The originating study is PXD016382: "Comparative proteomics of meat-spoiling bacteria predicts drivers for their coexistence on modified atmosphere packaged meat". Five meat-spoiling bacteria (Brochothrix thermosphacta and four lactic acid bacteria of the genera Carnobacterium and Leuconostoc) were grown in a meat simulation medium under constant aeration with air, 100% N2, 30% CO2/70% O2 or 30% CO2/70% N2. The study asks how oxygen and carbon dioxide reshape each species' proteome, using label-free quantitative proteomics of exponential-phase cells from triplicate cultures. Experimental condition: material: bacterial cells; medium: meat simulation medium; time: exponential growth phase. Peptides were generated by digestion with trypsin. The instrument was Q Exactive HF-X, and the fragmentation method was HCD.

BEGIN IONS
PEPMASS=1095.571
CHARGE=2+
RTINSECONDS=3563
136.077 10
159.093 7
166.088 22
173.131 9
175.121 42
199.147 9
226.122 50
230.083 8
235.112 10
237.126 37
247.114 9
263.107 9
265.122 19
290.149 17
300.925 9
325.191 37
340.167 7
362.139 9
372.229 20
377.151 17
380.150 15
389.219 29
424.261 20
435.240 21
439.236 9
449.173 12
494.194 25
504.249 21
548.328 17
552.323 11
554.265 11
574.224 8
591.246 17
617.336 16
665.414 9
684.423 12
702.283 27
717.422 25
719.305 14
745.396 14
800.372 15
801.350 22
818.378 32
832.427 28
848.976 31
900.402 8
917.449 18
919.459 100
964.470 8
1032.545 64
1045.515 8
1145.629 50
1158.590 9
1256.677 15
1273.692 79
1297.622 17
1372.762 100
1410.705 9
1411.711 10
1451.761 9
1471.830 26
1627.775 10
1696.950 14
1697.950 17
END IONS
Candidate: TYDNPQVVQLISSQLDVDR
Confidence in the match: 99%
Explained intensity: 78%
Observed mass: 2189.127 Da
Peaks accounted for:
136.08  imm Y
175.12  y1
199.15  internal-VV
226.12  internal-PQ
237.13  a2
247.11  b2-H2O
265.12  b2
290.15  y2
325.19  internal-PQV
340.17  internal-NPQ
362.14  b3-H2O
380.15  b3
389.22  y3
424.26  internal-PQVV
439.24  internal-NPQV
494.19  b4
504.25  y4
552.32  internal-PQVVQ
574.22  b5-NH3
591.25  b5
617.34  y5
702.28  b6-NH3
719.31  b6
745.40  y6
800.37  b7-H2O
801.35  b7-NH3
818.38  b7
832.43  y7
848.98  y15++
917.45  b8
919.46  y8
1032.55  y9
1045.52  b9
1145.63  y10
1158.59  b10
1273.69  y11
1372.76  y12
1471.83  y13
1696.95  y15
1697.95  y15 isotope